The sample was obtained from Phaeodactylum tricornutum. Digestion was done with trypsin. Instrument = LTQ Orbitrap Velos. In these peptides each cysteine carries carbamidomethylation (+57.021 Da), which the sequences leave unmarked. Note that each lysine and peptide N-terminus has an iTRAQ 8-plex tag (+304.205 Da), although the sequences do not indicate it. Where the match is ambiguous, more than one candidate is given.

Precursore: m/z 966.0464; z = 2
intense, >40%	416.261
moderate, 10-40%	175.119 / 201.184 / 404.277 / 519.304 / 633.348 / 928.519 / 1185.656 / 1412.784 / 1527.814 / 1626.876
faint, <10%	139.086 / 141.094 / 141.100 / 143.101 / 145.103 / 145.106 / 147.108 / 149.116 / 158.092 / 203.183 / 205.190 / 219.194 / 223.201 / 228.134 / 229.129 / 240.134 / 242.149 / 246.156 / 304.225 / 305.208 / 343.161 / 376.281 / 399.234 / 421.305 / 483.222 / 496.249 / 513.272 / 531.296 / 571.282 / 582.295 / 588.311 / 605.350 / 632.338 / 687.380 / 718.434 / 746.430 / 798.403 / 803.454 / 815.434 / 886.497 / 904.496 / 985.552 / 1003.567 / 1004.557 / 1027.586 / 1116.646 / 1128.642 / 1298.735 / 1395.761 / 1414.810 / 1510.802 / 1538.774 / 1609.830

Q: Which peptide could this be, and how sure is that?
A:
* VDNIGTVLQVGDGIAR: 99%

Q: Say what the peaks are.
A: 158.092 -> y1-NH3, 175.119 -> y1, 228.134 -> internal NI, 229.129 -> y2-NH3, 242.149 -> internal LQ, 246.156 -> y2, 343.161 -> internal DNI, 376.281 -> a1, 399.234 -> y4-NH3, 404.277 -> b1, 416.261 -> y4, 513.272 -> y5-H2O, 519.304 -> b2, 531.296 -> y5, 571.282 -> y6-NH3, 588.311 -> y6, 605.350 -> a3, 633.348 -> b3, 687.380 -> y7, 718.434 -> a4, 746.430 -> b4, 798.403 -> y8-NH3, 803.454 -> b5, 815.434 -> y8, 886.497 -> b6-H2O, 904.496 -> b6, 928.519 -> y9, 985.552 -> b7-H2O, 1003.567 -> b7, 1027.586 -> y10, 1116.646 -> b8, 1128.642 -> y11, 1185.656 -> y12, 1298.735 -> y13, 1395.761 -> y14-NH3, 1412.784 -> y14, 1510.802 -> y15-NH3, 1527.814 -> y15